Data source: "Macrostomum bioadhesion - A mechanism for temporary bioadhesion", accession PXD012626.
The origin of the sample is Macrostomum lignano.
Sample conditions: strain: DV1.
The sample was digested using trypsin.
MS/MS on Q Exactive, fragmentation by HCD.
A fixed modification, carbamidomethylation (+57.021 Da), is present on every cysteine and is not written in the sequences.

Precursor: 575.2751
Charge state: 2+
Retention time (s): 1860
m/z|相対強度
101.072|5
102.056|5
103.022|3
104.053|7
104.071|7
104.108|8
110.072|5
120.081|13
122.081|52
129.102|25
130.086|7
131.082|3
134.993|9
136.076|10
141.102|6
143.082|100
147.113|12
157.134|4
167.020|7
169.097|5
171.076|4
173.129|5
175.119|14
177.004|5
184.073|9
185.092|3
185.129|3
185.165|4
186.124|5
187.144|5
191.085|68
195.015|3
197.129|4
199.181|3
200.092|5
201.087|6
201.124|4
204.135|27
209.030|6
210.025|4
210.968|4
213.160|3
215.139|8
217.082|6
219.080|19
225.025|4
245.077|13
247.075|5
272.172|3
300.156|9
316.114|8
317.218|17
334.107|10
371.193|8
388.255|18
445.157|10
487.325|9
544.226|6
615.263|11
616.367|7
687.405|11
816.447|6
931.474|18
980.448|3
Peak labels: y1 +K 147.113, y2 +G 204.135, y3 +I 317.218, y4 +A 388.255, y5 +V 487.325, y6 +E 616.367, y7 +A 687.405, y8 +E 816.447, y9 +D 931.474, b2 +SM 219.080, b3 +D 334.107, y1-H2O 129.102, y1-NH3 130.086, y2-H2O 186.124, a2 191.085, internal AEV 300.156, internal DEA 316.114, internal AEVA 371.193, internal DEAE 445.157, Imm-E 102.056, Imm-M 104.053
Ranked matches:
- SMDEAEVAIGK - 99%
Mods: none; Theoretical neutral mass: 1148.5383 Da; Neutral mass: 1148.536 Da